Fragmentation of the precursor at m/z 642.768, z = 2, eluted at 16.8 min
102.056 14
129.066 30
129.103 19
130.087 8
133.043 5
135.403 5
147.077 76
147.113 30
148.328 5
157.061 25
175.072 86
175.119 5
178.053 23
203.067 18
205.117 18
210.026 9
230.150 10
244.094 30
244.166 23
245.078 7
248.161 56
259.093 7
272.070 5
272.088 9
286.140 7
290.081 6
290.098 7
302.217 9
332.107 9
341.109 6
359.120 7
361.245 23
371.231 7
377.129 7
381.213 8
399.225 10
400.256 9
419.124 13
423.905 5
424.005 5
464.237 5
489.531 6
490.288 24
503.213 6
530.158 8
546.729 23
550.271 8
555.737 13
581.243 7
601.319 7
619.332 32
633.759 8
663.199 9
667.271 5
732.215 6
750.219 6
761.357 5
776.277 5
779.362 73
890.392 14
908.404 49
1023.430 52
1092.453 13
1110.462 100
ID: SSSDEC[Carbamidomethyl]EEITK
Certainty: confident, 99%
Molecular formula: C49H81N13O25S; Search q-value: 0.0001; Protein's organism: Homo sapiens; Observed mass: 1283.521 Da; Order not shown by the fragments: none
Fragment assignments: y1 (147.113) | y2 (248.161) | y3 (361.245) | y4 (490.288) | y5 (619.332) | y6 (779.362) | y7 (908.404) | y8 (1023.430) | y9 (1110.462) | y9 2+ (555.737) | b2 (175.072) | b4 (377.129) | y1-H2O (129.103) | y1-NH3 (130.087) | y2-H2O (230.150) | y5-H2O (601.319) | y6-H2O (761.357) | y7-H2O (890.392) | y8-H2O 2+ (503.213) | y9-H2O (1092.453) | y9-H2O 2+ (546.729) | b2-H2O (157.061) | b3-H2O (244.094) | b4-H2O (359.120) | a2 (147.077) | prec-H2O 2+ (633.759) | int(SD) (203.067) | int(DE) (245.078) | int(EE) (259.093) | int(EC[Carbamidomethyl]-H2O) (272.070) | int(SSD-H2O) (272.088) | int(EC[Carbamidomethyl]) (290.081) | int(SSD) (290.098) | int(SDE) (332.107) | int(EC[Carbamidomethyl]E) (419.124) | E immonium (102.056) | C(cam) immonium (133.043)

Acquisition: The sample is from Homo sapiens. The sample: strain: NB4; material: cells; extract: neutravidin pulldown of biotinylated proteins; method: BioID, label-free DDA, Q Exactive HF-X. Peptides were generated by digestion with trypsin. Fragmented by HCD.